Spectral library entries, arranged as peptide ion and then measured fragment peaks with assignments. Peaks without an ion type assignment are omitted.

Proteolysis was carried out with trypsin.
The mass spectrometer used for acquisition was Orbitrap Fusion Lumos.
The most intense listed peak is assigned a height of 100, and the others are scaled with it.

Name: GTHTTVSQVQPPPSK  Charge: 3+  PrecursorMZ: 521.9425
101.071 12 Q immonium
110.071 4 H immonium
129.101 7 y1-H2O+
147.112 3 y1+
195.111 3 int(PP)
198.088 3 int(SQ-H2O)
216.097 6 int(SQ)
228.133 4 int(QV)
234.143 4 y2+
263.155 5 y5++
299.154 3 b6++
318.179 7 y6-H2O++
331.197 19 y3+
397.693 3 b8-H2O++
406.697 3 b8++
410.238 3 y4-H2O+
428.249 51 y4+
480.218 7 b5-H2O+
498.230 5 b5+
507.290 3 y5-H2O+
525.301 100 y5+
579.283 11 b6-H2O+
597.296 13 b6+
635.347 6 y6-H2O+
636.333 27 y6-NH3+
666.321 7 b7-H2O+
684.331 6 b7+
794.371 22 b8-H2O+
812.388 28 b8+
911.454 11 b9+
Confidence: 99%

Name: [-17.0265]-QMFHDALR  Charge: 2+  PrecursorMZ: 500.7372
104.052 1 M immonium
110.071 31 H immonium
112.087 1 R-NH3 immonium
120.081 35 F immonium
158.092 4 y1-NH3+
175.119 18 y1+
215.084 3 a2+
243.079 1 b2+
253.093 4 int(HD)
257.139 6 int(FH-CO)
271.176 2 y2-NH3+
285.134 5 int(FH)
288.202 4 y2+
297.159 1 y5-H2O++
300.155 1 int(DAL)
359.239 28 y3+
400.159 2 int(FHD)
437.212 1 int(HDAL)
456.258 1 y4-H2O+
457.239 2 y4-NH3+
474.266 63 y4+
527.208 9 b4+
594.302 1 y5-NH3+
611.325 100 y5+
642.234 16 b5+
713.269 11 b6+
758.393 32 y6+
826.358 2 b7+
1000.465 95 p+
Confidence: 99%

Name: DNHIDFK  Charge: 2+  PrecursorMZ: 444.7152
110.071 44 H immonium
120.081 26 F immonium
129.102 67 y1-H2O+
130.086 37 y1-NH3+
147.113 57 y1+
294.181 100 y2+
339.142 5 a3+
349.124 21 b3-H2O+
350.109 32 b3-NH3+
366.176 24 int(HID)
367.135 55 b3+
409.209 15 y3+
436.201 6 p-NH3++
463.194 15 b4-NH3+
480.219 19 b4+
522.291 15 y4+
577.237 5 b5-H2O+
578.218 36 b5-NH3+
595.247 38 b5+
659.351 23 y5+
Confidence: 99%